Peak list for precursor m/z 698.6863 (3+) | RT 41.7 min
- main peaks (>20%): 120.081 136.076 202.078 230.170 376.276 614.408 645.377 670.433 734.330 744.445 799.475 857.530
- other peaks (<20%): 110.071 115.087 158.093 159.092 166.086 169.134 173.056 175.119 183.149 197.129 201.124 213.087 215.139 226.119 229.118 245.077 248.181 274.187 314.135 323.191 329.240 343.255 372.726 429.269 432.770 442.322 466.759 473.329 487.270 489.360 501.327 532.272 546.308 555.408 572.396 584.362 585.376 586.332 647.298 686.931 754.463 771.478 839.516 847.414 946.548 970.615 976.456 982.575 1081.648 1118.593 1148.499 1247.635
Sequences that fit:
1) (+229.16)-VLLDEFGDELSDEEVR (prob. 99%)
Mods: a TMT 6/10/11-plex tag on the N-terminus
Calculated monoisotopic mass: 2093.0367 Da
Precursor mass error: +0.2 ppm
Share of listed intensity explained: 44%
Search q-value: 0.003
Marked peaks: 120.081 [immonium F], 158.093 [y1-NH3], 175.119 [y1], 230.170 [whole tag], 274.187 [y2], 329.240 [b1], 442.322 [b2], 532.272 [y4], 555.408 [b3], 647.298 [y5], 670.433 [b4], 734.330 [y6], 771.478 [a5], 799.475 [b5], 847.414 [y7], 946.548 [b6], 976.456 [y8], 1118.593 [b8], 1148.499 [y10], 1247.635 [b9]

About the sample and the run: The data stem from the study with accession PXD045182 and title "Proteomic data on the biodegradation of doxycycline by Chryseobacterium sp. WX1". Biological source: Chryseobacterium sp. P567. Sample conditions: strain: WX1; material: cells; time: 24 h; medium: doxycycline degradation medium. The sample was digested using trypsin. The fragmentation method was HCD, and the measurements were made on Orbitrap Exploris 480.